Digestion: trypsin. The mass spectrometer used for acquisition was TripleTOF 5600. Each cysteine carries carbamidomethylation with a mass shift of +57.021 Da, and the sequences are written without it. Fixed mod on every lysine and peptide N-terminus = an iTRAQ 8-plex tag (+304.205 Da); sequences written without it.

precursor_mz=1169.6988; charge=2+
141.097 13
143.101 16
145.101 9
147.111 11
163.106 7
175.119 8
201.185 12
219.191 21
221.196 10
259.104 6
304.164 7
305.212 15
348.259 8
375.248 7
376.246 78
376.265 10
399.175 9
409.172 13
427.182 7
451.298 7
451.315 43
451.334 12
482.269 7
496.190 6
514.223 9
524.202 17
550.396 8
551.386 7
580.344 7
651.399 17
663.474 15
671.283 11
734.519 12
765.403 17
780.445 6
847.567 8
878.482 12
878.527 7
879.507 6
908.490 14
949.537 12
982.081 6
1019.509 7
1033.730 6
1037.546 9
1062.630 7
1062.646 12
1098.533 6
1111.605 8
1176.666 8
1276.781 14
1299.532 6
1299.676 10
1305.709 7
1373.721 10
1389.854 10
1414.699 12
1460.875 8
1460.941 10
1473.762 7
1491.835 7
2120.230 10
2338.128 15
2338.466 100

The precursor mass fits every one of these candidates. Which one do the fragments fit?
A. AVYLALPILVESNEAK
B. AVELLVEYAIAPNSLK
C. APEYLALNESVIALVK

Candidate C: APEYLALNESVIALVK.

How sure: 0.99
Identified fragments:
- 451.32: y1
- 550.40: y2
- 663.47: y3
- 734.52: y4
- 1276.78: y9
- 1389.85: y10
- 1460.88: y11
- 982.08: y15++
- 376.25: b1
- 765.40: b4
- 878.48: b5
- 949.54: b6
- 1062.63: b7
- 1176.67: b8
- 1305.71: b9
- 1491.84: b11
- 1473.76: b11-H2O
- 348.26: a1
- 305.21: tag ion